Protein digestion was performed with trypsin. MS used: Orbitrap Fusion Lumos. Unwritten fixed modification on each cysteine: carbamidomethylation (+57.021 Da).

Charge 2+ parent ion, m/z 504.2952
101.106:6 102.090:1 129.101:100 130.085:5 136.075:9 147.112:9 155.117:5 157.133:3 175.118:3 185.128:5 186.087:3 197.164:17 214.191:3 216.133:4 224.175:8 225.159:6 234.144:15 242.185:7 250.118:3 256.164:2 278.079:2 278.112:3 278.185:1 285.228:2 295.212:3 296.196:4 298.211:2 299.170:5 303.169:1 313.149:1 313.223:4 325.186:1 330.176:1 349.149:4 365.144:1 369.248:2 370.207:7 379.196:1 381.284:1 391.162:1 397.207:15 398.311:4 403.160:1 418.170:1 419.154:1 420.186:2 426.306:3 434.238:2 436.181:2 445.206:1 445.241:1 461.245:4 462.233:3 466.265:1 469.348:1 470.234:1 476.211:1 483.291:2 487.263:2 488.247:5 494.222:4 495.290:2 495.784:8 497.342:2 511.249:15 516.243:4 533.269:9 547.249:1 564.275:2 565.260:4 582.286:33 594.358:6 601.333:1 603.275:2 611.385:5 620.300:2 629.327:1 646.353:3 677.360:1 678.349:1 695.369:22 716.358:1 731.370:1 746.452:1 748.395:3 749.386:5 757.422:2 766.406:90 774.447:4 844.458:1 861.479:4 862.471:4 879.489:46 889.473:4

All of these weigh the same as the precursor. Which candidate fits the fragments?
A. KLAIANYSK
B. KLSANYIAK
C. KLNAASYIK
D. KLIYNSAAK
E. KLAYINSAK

Best fit: A

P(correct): 0.99
Ion assignments: 101.11 a1 | 129.10 y1-H2O | 130.09 y1-NH3 | 136.08 Imm-Y | 147.11 y1 | 157.13 internal-LA-CO | 185.13 internal-LA | 186.09 internal-AN | 214.19 a2 | 216.13 y2-H2O | 224.18 b2-H2O | 225.16 b2-NH3 | 234.14 y2 | 242.19 b2 | 250.12 internal-NY-CO | 256.16 internal-AIA | 278.11 internal-NY | 285.23 a3 | 295.21 b3-H2O | 296.20 b3-NH3 | 298.21 internal-LAI | 299.17 internal-IAN | 313.22 b3 | 349.15 internal-ANY | 365.14 internal-NYS | 369.25 internal-LAIA | 370.21 internal-AIAN | 379.20 y3-H2O | 397.21 y3 | 398.31 a4 | 426.31 b4 | 436.18 internal-ANYS | 462.23 internal-IANY | 469.35 a5 | 494.22 y4-NH3 | 495.29 prec-H2O++ | 495.78 prec-NH3++ | 497.34 b5 | 511.25 y4 | 564.28 y5-H2O | 565.26 y5-NH3 | 582.29 y5 | 594.36 b6-NH3 | 611.39 b6 | 677.36 y6-H2O | 678.35 y6-NH3 | 695.37 y6 | 746.45 a7 | 748.40 y7-H2O | 749.39 y7-NH3 | 757.42 b7-NH3 | 766.41 y7 | 774.45 b7 | 844.46 b8-NH3 | 861.48 b8 | 862.47 y8-NH3 | 879.49 y8